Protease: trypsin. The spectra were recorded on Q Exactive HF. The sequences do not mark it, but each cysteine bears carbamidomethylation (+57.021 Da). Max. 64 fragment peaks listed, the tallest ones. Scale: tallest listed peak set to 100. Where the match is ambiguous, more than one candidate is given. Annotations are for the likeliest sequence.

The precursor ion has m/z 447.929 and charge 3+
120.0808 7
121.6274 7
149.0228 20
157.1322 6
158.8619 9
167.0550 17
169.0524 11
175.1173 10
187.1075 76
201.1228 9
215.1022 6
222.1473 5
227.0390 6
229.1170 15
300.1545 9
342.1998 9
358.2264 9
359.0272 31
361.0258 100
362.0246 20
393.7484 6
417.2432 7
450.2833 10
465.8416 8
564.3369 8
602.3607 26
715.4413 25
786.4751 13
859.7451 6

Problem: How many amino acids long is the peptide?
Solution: The peptide is 12 residues long.

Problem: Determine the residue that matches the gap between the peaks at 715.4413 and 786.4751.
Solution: Difference 71.0338, in line with alanine (A) (residue mass 71.0371).

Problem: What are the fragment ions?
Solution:
y1: 175.1173
a2: 187.1075
internal LD-CO: 201.1228
b2: 215.1022
internal LD: 229.1170
internal DLA: 300.1545
internal LDL: 342.1998
y6 2+: 358.2264
y7 2+: 393.7484
y3: 417.2432
y8 2+: 450.2833
y10 2+: 564.3369
y5: 602.3607
y6: 715.4413
y7: 786.4751

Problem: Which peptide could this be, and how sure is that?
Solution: DVLDLALGKLER, probability 0.99

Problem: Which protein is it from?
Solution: Transcription elongation factor Spt6 (ASPBRDRAFT_168088, A0A1L9V3E8), residues 653 to 664.